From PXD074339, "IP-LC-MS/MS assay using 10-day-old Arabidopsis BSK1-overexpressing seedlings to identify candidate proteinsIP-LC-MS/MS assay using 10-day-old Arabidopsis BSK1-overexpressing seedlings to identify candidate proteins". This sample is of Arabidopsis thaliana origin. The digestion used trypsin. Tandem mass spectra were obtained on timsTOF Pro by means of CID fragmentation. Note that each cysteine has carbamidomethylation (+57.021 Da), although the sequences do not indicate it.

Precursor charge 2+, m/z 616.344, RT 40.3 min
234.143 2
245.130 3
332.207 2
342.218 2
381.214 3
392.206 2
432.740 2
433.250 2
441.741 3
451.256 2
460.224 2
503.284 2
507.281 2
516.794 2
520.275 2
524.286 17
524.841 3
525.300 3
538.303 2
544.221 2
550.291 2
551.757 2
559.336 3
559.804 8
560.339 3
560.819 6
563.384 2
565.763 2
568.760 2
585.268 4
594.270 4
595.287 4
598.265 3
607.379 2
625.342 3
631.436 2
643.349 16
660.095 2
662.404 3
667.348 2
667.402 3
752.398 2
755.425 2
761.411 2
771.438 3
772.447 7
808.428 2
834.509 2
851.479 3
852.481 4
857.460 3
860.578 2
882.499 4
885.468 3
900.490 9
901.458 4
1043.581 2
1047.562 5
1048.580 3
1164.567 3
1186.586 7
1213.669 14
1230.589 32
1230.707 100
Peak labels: 234.143 [y2] | 381.214 [y3] | 643.349 [y5] | 771.438 [y6] | 900.490 [y7] | 1047.562 [y8] | 524.286 [y8^2+] | 559.804 [y9^2+] | 752.398 [b6] | 851.479 [b7] | 625.342 [y5-18] | 441.741 [y7-18^2+] | 538.303 [KYVF internal]
Candidates:
  LAFEKYVFSK | 99%
Mods: none
Cleavages seen: 8 of 9
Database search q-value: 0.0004
Stretches of unproven order: S9-K10